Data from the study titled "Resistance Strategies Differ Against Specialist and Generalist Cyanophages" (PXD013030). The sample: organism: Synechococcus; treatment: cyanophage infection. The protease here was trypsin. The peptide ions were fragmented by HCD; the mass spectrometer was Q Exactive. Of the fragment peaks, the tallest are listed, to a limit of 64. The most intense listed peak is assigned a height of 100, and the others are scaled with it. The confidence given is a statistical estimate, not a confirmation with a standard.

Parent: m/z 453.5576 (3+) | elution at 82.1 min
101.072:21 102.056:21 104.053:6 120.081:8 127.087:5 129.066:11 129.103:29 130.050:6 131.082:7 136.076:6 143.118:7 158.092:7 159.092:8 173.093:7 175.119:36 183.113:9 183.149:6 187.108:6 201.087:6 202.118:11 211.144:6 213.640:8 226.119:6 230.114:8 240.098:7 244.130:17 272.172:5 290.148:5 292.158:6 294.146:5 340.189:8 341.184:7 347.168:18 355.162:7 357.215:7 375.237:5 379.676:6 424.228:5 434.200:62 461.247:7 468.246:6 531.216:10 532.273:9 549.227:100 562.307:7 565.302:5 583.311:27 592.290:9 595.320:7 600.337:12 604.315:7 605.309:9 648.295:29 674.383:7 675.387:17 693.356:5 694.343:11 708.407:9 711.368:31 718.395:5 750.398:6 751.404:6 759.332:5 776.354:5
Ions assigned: 175.12: y1, 290.15: y2, 347.17: y3, 434.20: y4, 549.23: y5, 648.30: y6, 776.35: y7, 244.13: b2, 341.18: b3, 583.31: b5, 292.16: b5²⁺, 711.37: b6, 158.09: y1-NH3, 531.22: y5-H2O, 759.33: y7-NH3, 379.68: y7-H2O²⁺, 226.12: b2-H2O, 565.30: b5-H2O, 693.36: b6-H2O, 694.34: b6-NH3, 183.15: int(PL-CO), 211.14: int(PL), 340.19: int(PLE), 468.25: int(PLEQ), 101.07: immonium Q, 102.06: immonium E
Top hit: KDPLEQVDSGDR 99%
Elemental formula: C55H91N17O23; Precursor error: +2.6 ppm; Matched intensity: 61%; Cleavages seen: 9 of 11; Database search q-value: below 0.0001; Neutral mass: 1357.651 Da; Order not shown by the fragments: K1-D2, L4-E5